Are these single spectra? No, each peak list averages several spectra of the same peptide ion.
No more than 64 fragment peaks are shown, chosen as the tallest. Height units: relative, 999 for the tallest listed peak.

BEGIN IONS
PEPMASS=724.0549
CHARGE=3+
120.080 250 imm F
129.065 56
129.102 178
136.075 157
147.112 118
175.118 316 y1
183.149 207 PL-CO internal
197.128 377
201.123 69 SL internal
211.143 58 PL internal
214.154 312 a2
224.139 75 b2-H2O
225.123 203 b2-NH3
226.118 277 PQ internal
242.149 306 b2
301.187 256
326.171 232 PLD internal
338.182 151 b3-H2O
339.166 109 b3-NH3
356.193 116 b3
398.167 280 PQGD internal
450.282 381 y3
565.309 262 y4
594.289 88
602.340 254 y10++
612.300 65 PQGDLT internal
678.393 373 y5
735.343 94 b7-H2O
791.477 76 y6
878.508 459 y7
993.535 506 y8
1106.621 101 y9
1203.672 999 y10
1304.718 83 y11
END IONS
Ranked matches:
  QLNPQGDLTPLDSLIDFKR | secure
Molecular formula: C96H156N26O31
Matched intensity: 84%
Bond coverage: 12 of 18

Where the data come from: Source species: Homo sapiens. Precursor fragmentation: HCD.